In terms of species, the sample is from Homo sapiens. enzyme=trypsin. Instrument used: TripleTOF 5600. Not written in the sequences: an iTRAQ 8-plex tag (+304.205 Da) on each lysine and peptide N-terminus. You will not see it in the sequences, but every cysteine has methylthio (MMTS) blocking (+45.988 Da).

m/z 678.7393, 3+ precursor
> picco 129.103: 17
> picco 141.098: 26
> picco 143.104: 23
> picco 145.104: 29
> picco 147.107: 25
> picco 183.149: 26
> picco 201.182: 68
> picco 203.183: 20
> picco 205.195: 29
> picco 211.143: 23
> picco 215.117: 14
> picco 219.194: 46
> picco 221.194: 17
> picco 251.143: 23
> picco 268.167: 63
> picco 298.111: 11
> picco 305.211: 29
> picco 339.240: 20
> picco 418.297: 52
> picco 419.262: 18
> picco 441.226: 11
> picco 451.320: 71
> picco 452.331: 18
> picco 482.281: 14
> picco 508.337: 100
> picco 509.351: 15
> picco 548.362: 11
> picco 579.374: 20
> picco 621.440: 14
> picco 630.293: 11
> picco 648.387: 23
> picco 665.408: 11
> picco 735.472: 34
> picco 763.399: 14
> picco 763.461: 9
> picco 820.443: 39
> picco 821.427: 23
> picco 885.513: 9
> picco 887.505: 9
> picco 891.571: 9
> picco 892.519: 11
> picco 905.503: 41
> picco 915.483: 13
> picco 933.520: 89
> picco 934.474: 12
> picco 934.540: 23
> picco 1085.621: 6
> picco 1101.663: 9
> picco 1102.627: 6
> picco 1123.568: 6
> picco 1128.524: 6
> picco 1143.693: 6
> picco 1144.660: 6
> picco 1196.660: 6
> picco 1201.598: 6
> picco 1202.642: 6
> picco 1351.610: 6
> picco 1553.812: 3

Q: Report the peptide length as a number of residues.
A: Number of residues: 14.

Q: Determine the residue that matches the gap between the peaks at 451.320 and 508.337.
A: Delta = 57.017; match: glycine (G) (residue mass 57.021).

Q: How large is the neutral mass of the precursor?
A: In daltons, 2033.196, from (m/z − 1.00728) × 3.

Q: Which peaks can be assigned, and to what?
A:
451.320  y1
508.337  y2
735.472  y4
891.571  y6
418.297  b1
648.387  b3
820.443  b5
933.520  b6
268.167  internal-GLP
305.211  whole tag

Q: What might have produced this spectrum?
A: LTEDGLPLGVNLGK (0.99)

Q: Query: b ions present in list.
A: b1, b3, b5 and b6.

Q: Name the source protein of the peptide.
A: Dihydroorotate dehydrogenase (quinone), mitochondrial (DHODH, Q02127), residues 170 to 183.

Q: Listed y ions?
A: y1, y2, y4 and y6.

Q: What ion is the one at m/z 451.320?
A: At m/z 451.320 the ion is y1, which denotes the last residue (K), charge 1+.